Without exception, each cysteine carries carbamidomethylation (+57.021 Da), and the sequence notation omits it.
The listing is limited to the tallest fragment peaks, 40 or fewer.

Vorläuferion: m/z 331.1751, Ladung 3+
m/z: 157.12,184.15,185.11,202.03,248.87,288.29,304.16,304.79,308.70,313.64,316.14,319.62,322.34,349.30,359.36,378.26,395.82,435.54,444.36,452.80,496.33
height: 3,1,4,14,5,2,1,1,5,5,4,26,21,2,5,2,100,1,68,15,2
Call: SNFFHAIR
How sure: 99%
Alternative assignments: n/a
Mods: none | Molecular formula: C46H66N14O11 | Error: -0.1 ppm | Intensity explained: 57% | Precursor neutral mass: 990.503 Da | Residues the ladder does not order: F4-H5, A6-R8
What each peak is:
ion	m/z
y1-H2O	157.12
b2-NH3	185.11
b2	202.03
y5++	322.34
b3	349.30
y3	359.36
y6++	395.82
y7++	452.80

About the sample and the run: The analysed material came from Oryza sativa. enzyme=trypsin. The experiment used LTQ Orbitrap as its mass spectrometer. Fragment masses are of low resolution, good to about 0.5 m/z.